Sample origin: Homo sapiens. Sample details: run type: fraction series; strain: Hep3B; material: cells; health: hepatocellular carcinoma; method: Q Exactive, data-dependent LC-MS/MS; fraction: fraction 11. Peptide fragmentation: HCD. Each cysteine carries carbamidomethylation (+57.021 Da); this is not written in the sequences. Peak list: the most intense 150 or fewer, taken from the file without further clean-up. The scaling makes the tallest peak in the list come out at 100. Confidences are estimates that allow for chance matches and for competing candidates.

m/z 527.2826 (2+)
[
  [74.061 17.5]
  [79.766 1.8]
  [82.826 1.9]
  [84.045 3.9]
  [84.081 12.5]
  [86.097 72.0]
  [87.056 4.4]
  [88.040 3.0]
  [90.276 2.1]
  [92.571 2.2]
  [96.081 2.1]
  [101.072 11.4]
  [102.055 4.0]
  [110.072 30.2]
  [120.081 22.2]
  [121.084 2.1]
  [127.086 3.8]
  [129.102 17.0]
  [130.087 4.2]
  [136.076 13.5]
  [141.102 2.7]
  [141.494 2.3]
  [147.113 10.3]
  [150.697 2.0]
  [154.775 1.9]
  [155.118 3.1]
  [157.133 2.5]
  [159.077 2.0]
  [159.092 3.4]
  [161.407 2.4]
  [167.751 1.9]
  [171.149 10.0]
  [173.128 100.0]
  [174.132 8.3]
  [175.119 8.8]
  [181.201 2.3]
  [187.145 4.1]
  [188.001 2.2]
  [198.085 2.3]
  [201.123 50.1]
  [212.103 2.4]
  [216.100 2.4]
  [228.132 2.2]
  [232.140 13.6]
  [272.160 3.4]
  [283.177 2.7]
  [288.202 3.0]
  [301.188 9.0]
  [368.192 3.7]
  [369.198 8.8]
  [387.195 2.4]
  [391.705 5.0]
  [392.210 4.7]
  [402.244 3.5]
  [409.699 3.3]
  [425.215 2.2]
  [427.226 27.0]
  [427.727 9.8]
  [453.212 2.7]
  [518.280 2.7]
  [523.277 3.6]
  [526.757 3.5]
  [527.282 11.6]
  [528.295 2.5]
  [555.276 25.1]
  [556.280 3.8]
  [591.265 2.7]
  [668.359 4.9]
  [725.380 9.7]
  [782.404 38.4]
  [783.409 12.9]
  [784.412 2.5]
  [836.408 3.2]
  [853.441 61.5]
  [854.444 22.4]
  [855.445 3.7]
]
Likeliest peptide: SLAGGIWHGR, 99%
Mods: none
Error: -0.9 ppm
Explained intensity: 71%
Bonds covered: 8 of 9
Protein match: Ataxin-2-like protein (ATXN2L, Q8WWM7)
Protein's organism: Homo sapiens
Stretches of unproven order: S1-L2
Assignments: 175.119: y1, 232.140: y2, 369.198: y3, 555.276: y4, 668.359: y5, 725.380: y6, 782.404: y7, 391.705: y7^2+, 853.441: y8, 427.226: y8^2+, 201.123: b2, 272.160: b3, 836.408: y8-NH3, 368.192: b5-H2O, 173.128: a2, 518.280: p-H2O^2+, 527.282: p^2+, 228.132: int GGI, 86.097: imm L/I, 110.072: imm H, 159.092: imm W, 174.132: a2 isotope, 392.210: y7^2+ isotope, 427.727: y8^2+ isotope, 556.280: y4 isotope, 783.409: y7 isotope, 784.412: y7 2nd isotope, 854.444: y8 isotope, 855.445: y8 2nd isotope